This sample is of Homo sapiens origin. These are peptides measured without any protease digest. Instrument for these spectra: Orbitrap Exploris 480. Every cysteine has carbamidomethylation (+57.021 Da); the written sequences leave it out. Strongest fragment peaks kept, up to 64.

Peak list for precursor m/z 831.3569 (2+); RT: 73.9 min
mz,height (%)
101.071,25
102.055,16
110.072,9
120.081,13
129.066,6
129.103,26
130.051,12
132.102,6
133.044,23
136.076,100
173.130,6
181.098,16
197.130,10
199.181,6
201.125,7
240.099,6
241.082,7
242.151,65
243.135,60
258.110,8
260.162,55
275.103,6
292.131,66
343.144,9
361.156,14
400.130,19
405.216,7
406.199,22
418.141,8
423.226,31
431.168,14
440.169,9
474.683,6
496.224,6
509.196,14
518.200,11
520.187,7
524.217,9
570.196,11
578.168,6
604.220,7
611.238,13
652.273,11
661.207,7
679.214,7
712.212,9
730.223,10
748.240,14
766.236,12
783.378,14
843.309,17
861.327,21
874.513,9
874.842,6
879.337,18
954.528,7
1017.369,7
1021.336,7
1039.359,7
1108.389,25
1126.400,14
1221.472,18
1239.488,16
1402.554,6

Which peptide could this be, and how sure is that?
EQCCTSICSLYQL [confident]

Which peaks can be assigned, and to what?
132.102 [y1]; 260.162 [y2]; 423.226 [y3]; 783.378 [y6]; 258.110 [b2]; 418.141 [b3]; 578.168 [b4]; 679.214 [b5]; 879.337 [b7]; 1039.359 [b8]; 1126.400 [b9]; 1239.488 [b10]; 1402.554 [b11]; 242.151 [y2-H2O]; 243.135 [y2-NH3]; 405.216 [y3-H2O]; 406.199 [y3-NH3]; 240.099 [b2-H2O]; 241.082 [b2-NH3]; 400.130 [b3-H2O]; 661.207 [b5-H2O]; 748.240 [b6-H2O]; 861.327 [b7-H2O]; 1108.389 [b9-H2O]; 1221.472 [b10-H2O]; 102.055 [a1]; 173.130 [internal-SI-CO]; 201.125 [internal-SI]; 292.131 [internal-YQ]; 343.144 [internal-SIC-H2O]; 361.156 [internal-SIC]; 524.217 [internal-CSLY]; 101.071 [Q immonium]; 133.044 [C(cam) immonium]; 136.076 [Y immonium]

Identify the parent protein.
Insulin (INS, P01308), residues 93 to 105.

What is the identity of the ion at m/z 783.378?
That peak, m/z 783.378, is y6: the last 6 residues (CSLYQL), charge 1+.